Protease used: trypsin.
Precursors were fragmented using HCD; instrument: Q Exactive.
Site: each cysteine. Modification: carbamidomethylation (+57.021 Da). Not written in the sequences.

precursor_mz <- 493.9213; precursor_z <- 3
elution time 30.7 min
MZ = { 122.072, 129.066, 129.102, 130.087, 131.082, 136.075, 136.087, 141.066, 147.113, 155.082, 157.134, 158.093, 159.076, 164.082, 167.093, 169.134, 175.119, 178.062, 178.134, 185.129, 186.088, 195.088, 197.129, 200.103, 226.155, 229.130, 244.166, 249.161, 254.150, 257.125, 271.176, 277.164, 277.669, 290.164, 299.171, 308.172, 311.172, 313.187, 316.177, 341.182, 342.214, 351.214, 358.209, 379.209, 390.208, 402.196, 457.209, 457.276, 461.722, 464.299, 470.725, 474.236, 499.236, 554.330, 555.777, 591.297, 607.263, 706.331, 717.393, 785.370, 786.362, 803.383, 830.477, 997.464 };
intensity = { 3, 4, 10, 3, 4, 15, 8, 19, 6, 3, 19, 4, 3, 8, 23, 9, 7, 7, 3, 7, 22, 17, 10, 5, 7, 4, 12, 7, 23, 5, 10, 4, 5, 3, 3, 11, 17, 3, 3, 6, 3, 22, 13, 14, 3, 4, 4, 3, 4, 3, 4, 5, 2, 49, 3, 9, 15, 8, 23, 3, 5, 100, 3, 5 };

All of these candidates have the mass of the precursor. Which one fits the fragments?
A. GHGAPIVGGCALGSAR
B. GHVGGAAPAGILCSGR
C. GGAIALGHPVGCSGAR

Choice C (GGAIALGHPVGCSGAR). Compare the matched b and y ions: 4 for A, 2 for B and 13 for C.

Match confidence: 99%
Fragment annotation: y8 = 803.383; internal PVG = 254.150; b3 = 186.088; y6 = 607.263; internal ALGH = 379.209; internal LGH = 308.172; a4 = 271.176; y12++ = 591.297; y7 = 706.331; y1 = 175.119; y8-NH3 = 786.362; y10 = 997.464; y9-H2O++ = 461.722; y8++ = 402.196; y2-NH3 = 229.130; y9++ = 470.725; a3 = 158.093; y8-H2O = 785.370; b4 = 299.171; y4 = 390.208; internal GAIA = 313.187; y11++ = 555.777; y10++ = 499.236